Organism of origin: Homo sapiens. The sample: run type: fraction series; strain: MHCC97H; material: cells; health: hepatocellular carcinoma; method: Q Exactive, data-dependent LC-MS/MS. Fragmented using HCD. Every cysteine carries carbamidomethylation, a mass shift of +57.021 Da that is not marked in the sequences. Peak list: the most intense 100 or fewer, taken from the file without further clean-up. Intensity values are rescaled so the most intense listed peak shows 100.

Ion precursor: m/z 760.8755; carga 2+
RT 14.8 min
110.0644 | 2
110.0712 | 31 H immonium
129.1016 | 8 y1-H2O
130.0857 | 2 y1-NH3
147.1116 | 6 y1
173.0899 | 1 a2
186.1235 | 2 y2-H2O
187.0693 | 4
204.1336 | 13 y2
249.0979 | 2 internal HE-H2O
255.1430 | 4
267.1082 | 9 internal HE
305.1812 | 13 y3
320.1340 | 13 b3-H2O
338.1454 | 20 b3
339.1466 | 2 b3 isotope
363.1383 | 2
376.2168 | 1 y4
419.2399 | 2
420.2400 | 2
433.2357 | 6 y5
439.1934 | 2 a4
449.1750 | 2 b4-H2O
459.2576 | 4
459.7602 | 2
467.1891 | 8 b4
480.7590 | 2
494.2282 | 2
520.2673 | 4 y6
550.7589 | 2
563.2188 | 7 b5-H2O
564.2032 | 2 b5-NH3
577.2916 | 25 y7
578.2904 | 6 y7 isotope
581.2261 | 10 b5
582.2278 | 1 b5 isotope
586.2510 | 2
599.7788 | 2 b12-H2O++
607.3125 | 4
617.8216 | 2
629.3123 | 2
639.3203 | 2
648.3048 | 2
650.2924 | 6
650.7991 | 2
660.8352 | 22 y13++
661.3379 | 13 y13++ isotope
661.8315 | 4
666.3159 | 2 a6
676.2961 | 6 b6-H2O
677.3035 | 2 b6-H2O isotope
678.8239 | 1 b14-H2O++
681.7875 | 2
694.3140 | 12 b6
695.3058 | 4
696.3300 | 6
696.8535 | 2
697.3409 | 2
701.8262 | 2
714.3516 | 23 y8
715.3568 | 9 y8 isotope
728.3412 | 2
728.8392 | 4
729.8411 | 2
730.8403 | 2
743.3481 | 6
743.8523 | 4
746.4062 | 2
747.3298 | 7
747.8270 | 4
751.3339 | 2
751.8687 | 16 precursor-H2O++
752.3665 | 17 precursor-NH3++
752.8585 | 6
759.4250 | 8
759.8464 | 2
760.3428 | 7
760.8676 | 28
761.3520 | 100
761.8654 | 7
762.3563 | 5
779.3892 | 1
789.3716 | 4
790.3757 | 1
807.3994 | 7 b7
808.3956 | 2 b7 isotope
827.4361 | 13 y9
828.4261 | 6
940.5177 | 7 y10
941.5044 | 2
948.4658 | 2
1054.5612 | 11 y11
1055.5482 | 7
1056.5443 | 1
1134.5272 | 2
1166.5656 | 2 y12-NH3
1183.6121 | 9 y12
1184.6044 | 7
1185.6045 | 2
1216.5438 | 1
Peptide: EAHENIIHGSGATGK - 0.99
Elemental formula: C63H101N21O23 | Monoisotopic mass: 1519.7379 Da | Precursor error: -1.0 ppm | Cleavages seen: 13 of 14 | Protein's organism: Homo sapiens | Order taken from the database: E1-A2